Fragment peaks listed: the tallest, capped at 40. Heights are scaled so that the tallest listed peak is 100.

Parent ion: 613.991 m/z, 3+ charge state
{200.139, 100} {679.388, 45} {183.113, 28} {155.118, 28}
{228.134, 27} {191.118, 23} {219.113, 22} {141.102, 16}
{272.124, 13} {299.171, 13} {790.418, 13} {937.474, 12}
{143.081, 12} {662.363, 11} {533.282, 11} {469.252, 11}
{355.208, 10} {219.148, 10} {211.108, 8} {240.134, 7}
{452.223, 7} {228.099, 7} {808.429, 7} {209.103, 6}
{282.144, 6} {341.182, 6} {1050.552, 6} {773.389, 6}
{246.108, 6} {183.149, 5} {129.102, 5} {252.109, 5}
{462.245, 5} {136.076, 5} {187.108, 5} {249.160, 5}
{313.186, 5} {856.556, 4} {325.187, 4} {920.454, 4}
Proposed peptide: NIAFVSGTLEEPINHAK
Certainty: confident, 99%
Modified residues: none
Chemical formula: C82H130N22O26
Calculated mass: 1838.9527 Da
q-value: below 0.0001
Stretches of unproven order: N1-I2, F4-T8, P12-I13, H15-K17
Peak labels: {"129.102": "y1-H2O", "187.108": "VS internal", "191.118": "AF-CO internal", "200.139": "a2", "209.103": "HA internal", "211.108": "b2-NH3", "219.113": "AF internal", "228.099": "SGT-H2O internal", "228.134": "b2", "246.108": "SGT internal", "252.109": "NH internal", "282.144": "b3-NH3", "299.171": "b3", "325.187": "PIN internal", "355.208": "y3", "452.223": "y4-NH3", "462.245": "PINH internal", "469.252": "y4", "533.282": "PINHA internal", "662.363": "y6-NH3", "679.388": "y6", "773.389": "b8-NH3", "808.429": "y7", "920.454": "y8-NH3", "937.474": "y8", "1050.552": "y9"}

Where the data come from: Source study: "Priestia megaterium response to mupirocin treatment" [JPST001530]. Sample source (organism): Priestia megaterium NBRC 15308 = ATCC 14581. Recorded for this sample: strain: NBRC 15308 (ATCC 14581). enzyme=trypsin. Instrument of acquisition: Q Exactive.